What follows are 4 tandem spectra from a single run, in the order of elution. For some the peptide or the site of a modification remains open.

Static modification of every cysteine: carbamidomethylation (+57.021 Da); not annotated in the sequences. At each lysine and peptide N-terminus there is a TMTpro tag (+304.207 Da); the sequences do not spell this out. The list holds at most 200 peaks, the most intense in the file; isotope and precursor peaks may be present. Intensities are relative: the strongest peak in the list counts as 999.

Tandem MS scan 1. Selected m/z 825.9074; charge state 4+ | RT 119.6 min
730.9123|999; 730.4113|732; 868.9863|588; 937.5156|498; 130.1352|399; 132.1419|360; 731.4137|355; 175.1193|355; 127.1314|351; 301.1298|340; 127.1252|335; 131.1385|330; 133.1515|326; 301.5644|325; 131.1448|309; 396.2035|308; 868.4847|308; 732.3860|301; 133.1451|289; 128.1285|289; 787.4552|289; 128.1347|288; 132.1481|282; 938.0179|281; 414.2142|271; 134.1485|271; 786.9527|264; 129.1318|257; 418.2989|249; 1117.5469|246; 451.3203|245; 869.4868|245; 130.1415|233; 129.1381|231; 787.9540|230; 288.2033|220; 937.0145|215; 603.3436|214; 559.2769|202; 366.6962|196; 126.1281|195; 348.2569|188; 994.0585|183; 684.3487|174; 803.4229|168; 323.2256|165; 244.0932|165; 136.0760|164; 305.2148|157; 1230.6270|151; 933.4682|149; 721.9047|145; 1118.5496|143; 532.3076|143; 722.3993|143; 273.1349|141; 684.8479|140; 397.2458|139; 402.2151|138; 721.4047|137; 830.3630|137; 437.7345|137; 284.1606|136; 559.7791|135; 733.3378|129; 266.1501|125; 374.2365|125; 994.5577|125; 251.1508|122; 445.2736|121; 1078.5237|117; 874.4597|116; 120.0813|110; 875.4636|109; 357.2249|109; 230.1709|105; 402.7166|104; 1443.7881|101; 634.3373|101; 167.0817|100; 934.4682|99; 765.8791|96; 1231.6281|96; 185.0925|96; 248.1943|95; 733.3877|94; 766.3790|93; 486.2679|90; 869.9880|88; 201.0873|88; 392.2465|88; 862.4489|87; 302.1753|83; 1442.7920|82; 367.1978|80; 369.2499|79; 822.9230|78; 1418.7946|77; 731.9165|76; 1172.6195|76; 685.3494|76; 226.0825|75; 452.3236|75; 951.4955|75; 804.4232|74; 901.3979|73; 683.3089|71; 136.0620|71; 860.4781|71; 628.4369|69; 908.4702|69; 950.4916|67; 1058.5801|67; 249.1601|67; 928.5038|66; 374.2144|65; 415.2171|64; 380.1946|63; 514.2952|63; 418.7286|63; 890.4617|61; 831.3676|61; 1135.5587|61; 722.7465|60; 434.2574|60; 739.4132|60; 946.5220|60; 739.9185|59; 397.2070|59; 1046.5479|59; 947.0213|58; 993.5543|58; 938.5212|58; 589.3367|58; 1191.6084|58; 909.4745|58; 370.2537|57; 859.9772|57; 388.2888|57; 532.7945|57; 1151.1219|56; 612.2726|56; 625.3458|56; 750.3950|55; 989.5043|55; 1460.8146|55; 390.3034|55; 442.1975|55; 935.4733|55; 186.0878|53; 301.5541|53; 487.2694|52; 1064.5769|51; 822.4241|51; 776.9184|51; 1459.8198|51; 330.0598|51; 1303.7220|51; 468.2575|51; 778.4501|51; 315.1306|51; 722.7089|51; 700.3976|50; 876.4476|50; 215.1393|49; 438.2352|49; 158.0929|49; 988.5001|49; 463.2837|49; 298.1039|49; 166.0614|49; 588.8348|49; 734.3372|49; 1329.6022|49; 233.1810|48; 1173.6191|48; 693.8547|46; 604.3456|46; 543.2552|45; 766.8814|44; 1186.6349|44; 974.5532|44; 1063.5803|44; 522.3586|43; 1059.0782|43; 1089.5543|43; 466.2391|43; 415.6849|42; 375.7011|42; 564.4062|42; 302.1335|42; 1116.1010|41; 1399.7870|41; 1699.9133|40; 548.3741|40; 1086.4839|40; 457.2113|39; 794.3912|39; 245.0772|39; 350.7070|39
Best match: S[+79.9663]ASAEAANEIHYIPSVLIGGHGRES[+79.9663]LR via the M+2 peak (0.95)
Intensity explained: 64%
Source protein: Astrotactin-1 (Astn1, Q61137)
Location: 192-218
Observed mass: 3299.600 Da (M+2 peak)
Identified fragments:
730.9123	y14-H3PO4++ 13C
730.4113	y14-H3PO4++
868.9863	y16-H3PO4++ 13C
937.5156	y17-H3PO4++ 13C
130.1352	reporter
132.1419	reporter
731.4137	y14-H3PO4++ 13C2
175.1193	y1
127.1314	reporter
127.1252	reporter
131.1385	reporter
133.1515	reporter
131.1448	reporter
868.4847	y16-H3PO4++
732.3860	b5-H3PO4
133.1451	reporter
128.1285	reporter
787.4552	y15-H3PO4++ 13C
128.1347	reporter
132.1481	reporter
938.0179	y17-H3PO4++ 13C2
414.2142	internal-IHY
134.1485	reporter
786.9527	y15-H3PO4++
129.1318	reporter
1117.5469	b9-H3PO4
869.4868	y16-H3PO4++ 13C2
130.1415	reporter
129.1381	reporter
787.9540	y15-H3PO4++ 13C2
288.2033	y2
937.0145	y17-H3PO4++
603.3436	b4-H3PO4
126.1281	reporter
994.0585	y18-H3PO4++ 13C
684.3487	b11-H3PO4++
803.4229	b6-H3PO4
136.0760	imm Y
305.2148	intact tag
1230.6270	b10-H3PO4
1118.5496	b9-H3PO4 13C
532.3076	b3-H3PO4
684.8479	b11-H3PO4++ 13C
397.2458	internal-IPSV
830.3630	b5
284.1606	internal-PSV
733.3378	b11++
266.1501	internal-PSV-H2O
994.5577	y18-H3PO4++ 13C2
445.2736	b2-H3PO4
874.4597	b7-H3PO4
875.4636	b7-H3PO4 13C
357.2249	y3-H3PO4
765.8791	b12-H3PO4++
1231.6281	b10-H3PO4 13C
733.3877	b5-H3PO4 13C
766.3790	b12-H3PO4++ 13C
486.2679	y4-H3PO4
869.9880	y16-H3PO4++ 13C3
822.9230	b13-H3PO4++ 13C
731.9165	y14-H3PO4++ 13C3
685.3494	b11-H3PO4++ 13C2
951.4955	y9-H3PO4 13C
804.4232	b6-H3PO4 13C
901.3979	b6
683.3089	b4-H2O
908.4702	y16-H2O++
950.4916	y9-H3PO4
415.2171	internal-IHY 13C
380.1946	internal-EIH
418.7286	y7-H3PO4++
831.3676	b5 13C
993.5543	y18-H3PO4++
938.5212	y17-H3PO4++ 13C3
589.3367	y11-H3PO4++ 13C
612.2726	b3-H2O
989.5043	b8-H3PO4 13C
1460.8146	y14-H3PO4 13C
487.2694	y4-H3PO4 13C
1064.5769	y10-H3PO4 13C
822.4241	b13-H3PO4++
1459.8198	y14-H3PO4
315.1306	internal-ANE
158.0929	y1-NH3
988.5001	b8-H3PO4
588.8348	y11-H3PO4++
604.3456	b4-H3PO4 13C
543.2552	b2
766.8814	b12-H3PO4++ 13C2
1063.5803	y10-H3PO4
1086.4839	b8

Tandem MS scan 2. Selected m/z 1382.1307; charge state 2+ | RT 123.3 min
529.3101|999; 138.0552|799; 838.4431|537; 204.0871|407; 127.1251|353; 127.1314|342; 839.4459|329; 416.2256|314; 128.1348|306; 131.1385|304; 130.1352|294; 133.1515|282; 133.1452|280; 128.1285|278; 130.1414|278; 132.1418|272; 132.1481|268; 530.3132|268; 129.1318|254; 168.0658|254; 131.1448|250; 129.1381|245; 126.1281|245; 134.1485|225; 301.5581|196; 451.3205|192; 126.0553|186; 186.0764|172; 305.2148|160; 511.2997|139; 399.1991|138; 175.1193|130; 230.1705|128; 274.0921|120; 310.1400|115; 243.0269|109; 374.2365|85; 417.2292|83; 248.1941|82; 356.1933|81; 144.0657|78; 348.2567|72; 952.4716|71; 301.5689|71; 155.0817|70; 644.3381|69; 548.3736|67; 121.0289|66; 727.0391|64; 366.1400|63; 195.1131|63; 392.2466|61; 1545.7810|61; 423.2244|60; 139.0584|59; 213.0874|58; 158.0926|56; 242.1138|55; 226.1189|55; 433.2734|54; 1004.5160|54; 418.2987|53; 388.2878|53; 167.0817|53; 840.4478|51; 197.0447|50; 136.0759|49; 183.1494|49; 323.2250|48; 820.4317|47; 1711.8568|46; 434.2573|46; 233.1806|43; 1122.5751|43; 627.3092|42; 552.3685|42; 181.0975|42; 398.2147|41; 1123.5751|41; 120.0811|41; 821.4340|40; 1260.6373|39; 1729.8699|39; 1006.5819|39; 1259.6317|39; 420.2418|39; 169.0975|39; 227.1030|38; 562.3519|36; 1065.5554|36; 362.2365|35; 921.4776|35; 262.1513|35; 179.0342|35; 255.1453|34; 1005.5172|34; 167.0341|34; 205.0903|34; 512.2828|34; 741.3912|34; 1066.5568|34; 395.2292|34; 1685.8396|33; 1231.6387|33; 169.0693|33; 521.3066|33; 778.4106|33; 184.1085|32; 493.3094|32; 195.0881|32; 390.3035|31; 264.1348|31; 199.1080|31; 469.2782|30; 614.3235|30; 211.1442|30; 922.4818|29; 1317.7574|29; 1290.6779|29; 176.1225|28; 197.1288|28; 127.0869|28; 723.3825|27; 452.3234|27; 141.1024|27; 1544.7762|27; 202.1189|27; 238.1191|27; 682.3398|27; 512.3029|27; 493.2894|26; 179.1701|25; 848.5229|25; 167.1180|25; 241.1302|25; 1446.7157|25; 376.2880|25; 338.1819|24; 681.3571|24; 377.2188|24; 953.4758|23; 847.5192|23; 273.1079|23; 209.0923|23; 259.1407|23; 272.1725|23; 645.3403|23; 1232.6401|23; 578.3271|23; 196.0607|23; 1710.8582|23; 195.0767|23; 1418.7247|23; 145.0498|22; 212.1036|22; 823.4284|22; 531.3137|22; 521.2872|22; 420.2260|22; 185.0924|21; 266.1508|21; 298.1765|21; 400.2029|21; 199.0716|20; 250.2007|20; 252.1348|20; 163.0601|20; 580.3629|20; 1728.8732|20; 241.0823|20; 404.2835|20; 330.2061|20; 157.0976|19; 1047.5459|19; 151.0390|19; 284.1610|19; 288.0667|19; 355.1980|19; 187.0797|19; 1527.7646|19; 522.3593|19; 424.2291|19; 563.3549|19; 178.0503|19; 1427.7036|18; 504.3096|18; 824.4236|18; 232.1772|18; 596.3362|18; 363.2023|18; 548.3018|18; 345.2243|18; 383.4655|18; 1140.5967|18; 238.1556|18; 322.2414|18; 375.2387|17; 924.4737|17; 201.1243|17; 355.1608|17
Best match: S[+79.9663]FGSGTELGHWVTT[+79.9663]PPDIPGSR via the M+1 peak (0.60); else SFGS[+79.9663]GTELGHWVTT[+79.9663]PPDIPGSR via the M+1 peak (0.20); else SFGSGT[+79.9663]ELGHWVTT[+79.9663]PPDIPGSR via the M+1 peak (0.10)
Source protein: Mitochondrial outer membrane protein SLC25A46 (Slc25a46, Q9CQS4)
Location: 32-53
Observed mass: 2762.247 Da (M+1 peak)
Identified fragments under the best match:
529.3101	y5
838.4431	y8
127.1251	reporter
127.1314	reporter
839.4459	y8 13C
416.2256	y4
128.1348	reporter
131.1385	reporter
130.1352	reporter
133.1515	reporter
133.1452	reporter
128.1285	reporter
130.1414	reporter
132.1418	reporter
132.1481	reporter
530.3132	y5 13C
129.1318	reporter
131.1448	reporter
129.1381	reporter
126.1281	reporter
134.1485	reporter
305.2148	intact tag
511.2997	y5-H2O
399.1991	y4-NH3
175.1193	y1
310.1400	internal-PPD
417.2292	y4 13C
952.4716	b7-H3PO4
644.3381	y6
1545.7810	b12-H3PO4 13C
423.2244	internal-PPDI
158.0926	y1-NH3
242.1138	internal-PGS
840.4478	y8 13C2
820.4317	y8-H2O
1122.5751	b9-H3PO4
627.3092	y6-NH3
398.2147	y4-H2O
1123.5751	b9-H3PO4 13C
120.0811	imm F
821.4340	y8-H2O 13C
1260.6373	b10-H3PO4 13C
1259.6317	b10-H3PO4
1065.5554	b8-H3PO4
921.4776	y9-H3PO4
262.1513	y2
512.2828	y5-NH3
741.3912	y7
1066.5568	b8-H3PO4 13C
521.3066	b2-H3PO4
922.4818	y9-H3PO4 13C
176.1225	y1 13C
723.3825	y7-H2O
1544.7762	b12-H3PO4
512.3029	y5-H2O 13C
953.4758	b7-H3PO4 13C
645.3403	y6 13C
578.3271	b3-H3PO4
823.4284	b6-H3PO4
531.3137	y5 13C2
400.2029	y4-NH3 13C
355.1980	internal-IPGS
424.2291	internal-PPDI 13C

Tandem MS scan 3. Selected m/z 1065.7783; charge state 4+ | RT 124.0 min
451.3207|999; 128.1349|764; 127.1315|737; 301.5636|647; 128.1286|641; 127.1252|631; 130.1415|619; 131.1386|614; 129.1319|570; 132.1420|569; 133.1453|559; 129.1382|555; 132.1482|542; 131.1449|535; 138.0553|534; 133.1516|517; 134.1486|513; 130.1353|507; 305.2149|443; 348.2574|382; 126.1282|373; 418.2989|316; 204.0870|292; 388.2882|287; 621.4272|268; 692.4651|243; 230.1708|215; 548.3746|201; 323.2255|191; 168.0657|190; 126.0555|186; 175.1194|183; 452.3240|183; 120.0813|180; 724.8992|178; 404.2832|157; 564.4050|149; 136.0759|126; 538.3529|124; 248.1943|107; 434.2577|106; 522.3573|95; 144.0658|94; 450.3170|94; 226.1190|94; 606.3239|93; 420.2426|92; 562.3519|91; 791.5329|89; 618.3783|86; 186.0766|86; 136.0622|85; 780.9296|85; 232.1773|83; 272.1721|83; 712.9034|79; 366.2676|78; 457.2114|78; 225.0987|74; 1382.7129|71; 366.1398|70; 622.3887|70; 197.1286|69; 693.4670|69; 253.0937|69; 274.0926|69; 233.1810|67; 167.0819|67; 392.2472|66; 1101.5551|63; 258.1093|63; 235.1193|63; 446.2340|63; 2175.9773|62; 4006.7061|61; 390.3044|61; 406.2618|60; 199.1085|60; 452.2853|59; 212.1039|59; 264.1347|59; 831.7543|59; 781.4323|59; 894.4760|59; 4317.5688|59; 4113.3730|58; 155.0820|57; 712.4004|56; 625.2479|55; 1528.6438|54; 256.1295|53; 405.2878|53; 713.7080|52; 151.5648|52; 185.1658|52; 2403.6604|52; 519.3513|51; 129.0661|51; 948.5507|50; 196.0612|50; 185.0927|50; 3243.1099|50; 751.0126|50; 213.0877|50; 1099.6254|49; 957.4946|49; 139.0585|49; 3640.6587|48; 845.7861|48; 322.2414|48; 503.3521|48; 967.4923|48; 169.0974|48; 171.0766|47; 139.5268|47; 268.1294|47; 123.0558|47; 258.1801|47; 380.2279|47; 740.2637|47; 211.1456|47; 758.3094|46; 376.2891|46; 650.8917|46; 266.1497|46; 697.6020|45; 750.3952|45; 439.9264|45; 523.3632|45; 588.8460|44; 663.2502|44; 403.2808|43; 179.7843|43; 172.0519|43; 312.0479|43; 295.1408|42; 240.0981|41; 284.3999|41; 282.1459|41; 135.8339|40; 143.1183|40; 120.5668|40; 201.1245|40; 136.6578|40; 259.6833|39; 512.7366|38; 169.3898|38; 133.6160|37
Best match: DKDEDLVHIM[+15.9949]EHDQLSFSS[+79.9663]VT[+79.9663]EQVAGLK via the M+1 peak (0.15); else DKDEDLVHIM[+15.9949]EHDQLS[+79.9663]FS[+79.9663]SVTEQVAGLK via the M+1 peak (0.15); else DKDEDLVHIM[+15.9949]EHDQLSFS[+79.9663]S[+79.9663]VTEQVAGLK via the M+1 peak (0.15); else DKDEDLVHIM[+15.9949]EHDQLS[+79.9663]FSS[+79.9663]VTEQVAGLK via the M+1 peak (0.15); else another sequence or form (0.40)
Observed mass: 4259.084 Da (M+1 peak)
Identified fragments under the best match:
451.3207	y1
128.1349	reporter
127.1315	reporter
128.1286	reporter
127.1252	reporter
130.1415	reporter
131.1386	reporter
129.1319	reporter
132.1420	reporter
133.1453	reporter
129.1382	reporter
132.1482	reporter
131.1449	reporter
133.1516	reporter
134.1486	reporter
130.1353	reporter
305.2149	intact tag
126.1282	reporter
621.4272	y3
692.4651	y4
452.3240	y1 13C
120.0813	imm F
564.4050	y2
606.3239	b5++
420.2426	b1
791.5329	y5
780.9296	b8++
712.9034	b7++ 13C
693.4670	y4 13C
392.2472	a1
1101.5551	b13++
781.4323	b8++ 13C
712.4004	b7++

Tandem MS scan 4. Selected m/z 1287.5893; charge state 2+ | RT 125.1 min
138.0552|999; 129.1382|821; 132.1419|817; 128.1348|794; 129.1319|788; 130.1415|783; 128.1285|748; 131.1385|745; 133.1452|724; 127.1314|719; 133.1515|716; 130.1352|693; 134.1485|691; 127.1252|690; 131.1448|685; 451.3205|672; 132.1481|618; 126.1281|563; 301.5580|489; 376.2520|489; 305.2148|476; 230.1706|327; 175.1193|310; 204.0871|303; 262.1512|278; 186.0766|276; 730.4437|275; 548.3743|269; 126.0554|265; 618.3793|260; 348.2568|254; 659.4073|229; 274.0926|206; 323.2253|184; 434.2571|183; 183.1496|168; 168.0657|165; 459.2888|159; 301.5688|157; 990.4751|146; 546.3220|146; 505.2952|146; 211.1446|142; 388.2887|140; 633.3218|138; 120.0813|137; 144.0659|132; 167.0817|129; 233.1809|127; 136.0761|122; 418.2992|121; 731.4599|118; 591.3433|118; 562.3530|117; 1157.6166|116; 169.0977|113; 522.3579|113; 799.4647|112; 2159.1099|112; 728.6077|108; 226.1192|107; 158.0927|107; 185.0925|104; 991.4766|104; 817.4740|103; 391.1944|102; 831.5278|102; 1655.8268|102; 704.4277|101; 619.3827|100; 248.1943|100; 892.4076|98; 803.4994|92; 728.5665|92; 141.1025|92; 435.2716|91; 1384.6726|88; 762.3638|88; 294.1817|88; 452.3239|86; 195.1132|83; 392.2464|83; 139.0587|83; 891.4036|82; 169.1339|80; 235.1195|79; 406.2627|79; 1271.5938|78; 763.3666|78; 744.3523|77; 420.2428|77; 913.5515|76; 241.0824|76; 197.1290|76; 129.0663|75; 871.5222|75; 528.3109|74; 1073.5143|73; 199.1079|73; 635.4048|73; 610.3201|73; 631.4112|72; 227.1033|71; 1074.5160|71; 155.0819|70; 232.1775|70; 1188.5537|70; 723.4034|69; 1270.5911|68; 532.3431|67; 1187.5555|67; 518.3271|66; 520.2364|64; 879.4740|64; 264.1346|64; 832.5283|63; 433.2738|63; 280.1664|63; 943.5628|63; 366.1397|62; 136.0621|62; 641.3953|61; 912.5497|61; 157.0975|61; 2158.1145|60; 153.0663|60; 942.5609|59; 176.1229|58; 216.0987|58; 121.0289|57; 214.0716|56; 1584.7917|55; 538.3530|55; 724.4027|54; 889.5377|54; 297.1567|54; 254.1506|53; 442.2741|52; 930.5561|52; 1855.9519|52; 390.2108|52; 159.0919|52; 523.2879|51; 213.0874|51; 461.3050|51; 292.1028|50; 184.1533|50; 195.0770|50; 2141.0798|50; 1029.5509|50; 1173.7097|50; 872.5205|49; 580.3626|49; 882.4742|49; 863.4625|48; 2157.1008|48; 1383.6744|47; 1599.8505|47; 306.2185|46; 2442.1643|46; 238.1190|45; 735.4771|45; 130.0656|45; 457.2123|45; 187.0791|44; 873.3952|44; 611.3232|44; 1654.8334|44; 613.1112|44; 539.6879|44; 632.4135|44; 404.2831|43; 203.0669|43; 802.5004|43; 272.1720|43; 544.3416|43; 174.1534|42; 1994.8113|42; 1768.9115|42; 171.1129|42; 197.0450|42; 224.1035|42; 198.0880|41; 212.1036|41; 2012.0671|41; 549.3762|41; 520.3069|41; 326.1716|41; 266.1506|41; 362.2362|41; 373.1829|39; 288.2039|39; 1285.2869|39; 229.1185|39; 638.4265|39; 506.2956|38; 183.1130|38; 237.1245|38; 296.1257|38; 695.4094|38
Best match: AM[+15.9949]SIAS[+79.9663]ILTNT[+79.9663]VEELEESR via the M+1 peak (0.65); else AM[+15.9949]SIASILT[+79.9663]NT[+79.9663]VEELEESR via the M+1 peak (0.25); else AM[+15.9949]SIAS[+79.9663]ILT[+79.9663]NTVEELEESR via the M+1 peak (0.05)
Source protein: Sodium channel protein type 1 subunit alpha (Scn1a, A2APX8)
Location: 713-731
Observed mass: 2573.164 Da (M+1 peak)
Identified fragments under the best match:
129.1382	reporter
132.1419	reporter
128.1348	reporter
129.1319	reporter
130.1415	reporter
128.1285	reporter
131.1385	reporter
133.1452	reporter
127.1314	reporter
133.1515	reporter
130.1352	reporter
134.1485	reporter
127.1252	reporter
131.1448	reporter
132.1481	reporter
126.1281	reporter
376.2520	b1
305.2148	intact tag
175.1193	y1
262.1512	y2
730.4437	b5-CH4SO
348.2568	a1
659.4073	b4-CH4SO
459.2888	b2-CH4SO
990.4751	y8
546.3220	b3-CH4SO
633.3218	y5
158.0927	y1-NH3
991.4766	y8 13C
391.1944	y3
892.4076	y7 13C
762.3638	y6
891.4036	y7
763.3666	y6 13C
744.3523	y6-H2O
1073.5143	y9-H3PO4
610.3201	b3
1074.5160	y9-H3PO4 13C
1188.5537	y10-H3PO4 13C
723.4034	b4
1187.5555	y10-H3PO4
520.2364	y4
176.1229	y1 13C
1584.7917	b12-H3PO4
724.4027	b4 13C
523.2879	b2
863.4625	b6-H3PO4
306.2185	intact tag 13C
873.3952	y7-H2O
611.3232	b3 13C
373.1829	y3-H2O
695.4094	a4

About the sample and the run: Sample from Mus musculus. Conditions of this sample: material: brain. Peptides were produced with trypsin as the protease. The instrument was Q Exactive HF, and the fragmentation method was HCD.